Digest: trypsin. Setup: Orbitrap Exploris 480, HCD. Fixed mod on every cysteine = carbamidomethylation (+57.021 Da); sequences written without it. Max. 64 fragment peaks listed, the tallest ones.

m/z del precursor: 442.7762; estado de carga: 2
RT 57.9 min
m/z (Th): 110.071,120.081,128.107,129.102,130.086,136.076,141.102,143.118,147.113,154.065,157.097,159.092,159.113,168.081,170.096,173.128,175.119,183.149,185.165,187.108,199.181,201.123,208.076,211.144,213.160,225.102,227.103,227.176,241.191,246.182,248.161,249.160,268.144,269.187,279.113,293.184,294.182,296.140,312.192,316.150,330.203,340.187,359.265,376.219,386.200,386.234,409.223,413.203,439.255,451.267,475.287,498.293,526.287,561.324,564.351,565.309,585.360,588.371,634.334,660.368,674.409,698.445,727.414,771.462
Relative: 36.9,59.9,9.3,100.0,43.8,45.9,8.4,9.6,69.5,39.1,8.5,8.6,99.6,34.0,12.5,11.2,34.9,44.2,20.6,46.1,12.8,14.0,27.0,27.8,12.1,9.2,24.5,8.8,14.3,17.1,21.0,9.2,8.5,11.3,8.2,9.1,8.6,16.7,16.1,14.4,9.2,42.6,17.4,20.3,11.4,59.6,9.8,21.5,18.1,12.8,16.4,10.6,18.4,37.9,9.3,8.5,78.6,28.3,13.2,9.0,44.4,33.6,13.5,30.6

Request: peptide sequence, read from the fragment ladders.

The precursor's neutral mass is 883.538 Da, given m/z 442.7762 and charge 2+.

For the y series, read from the C-terminus and start from water plus a proton (19.018):
y1 147.113: +128.095 = K
y2 246.182: +99.069 = V
y3 359.265: +113.083 = L/I
y5 561.324: +202.059 = possibly A + M, or D + S (order not shown)
y6 674.409: +113.085 = L/I
y7 771.462: +97.053 = P
Difference between MH+ and the last y ion: 113.08 = L/I

b ladder from the N-terminus, baseline proton = 1.007:
b2 211.144: +210.137 = possibly L/I + P (order not shown)
b(n) 526.287: +315.143 = unidentified residues
Subtracting water and the last b ion from MH+: 340.25 = unidentified residues

Partial sequence: LPL{202.059}LVK. Each L may be isoleucine.

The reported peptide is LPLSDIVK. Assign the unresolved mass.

SD weighs 202.059, for the gap of 202.059.
Peptide mass: 883.538 Da (calculated).

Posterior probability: 99%
Peak annotations:
- 129.102: y1-H2O
- 130.086: y1-NH3
- 147.113: y1
- 183.149: a2
- 211.144: b2
- 246.182: y2
- 316.150: internal LSD
- 359.265: y3
- 386.234: y7++
- 413.203: internal PLSD
- 498.293: a5
- 526.287: b5
- 561.324: y5
- 674.409: y6
- 771.462: y7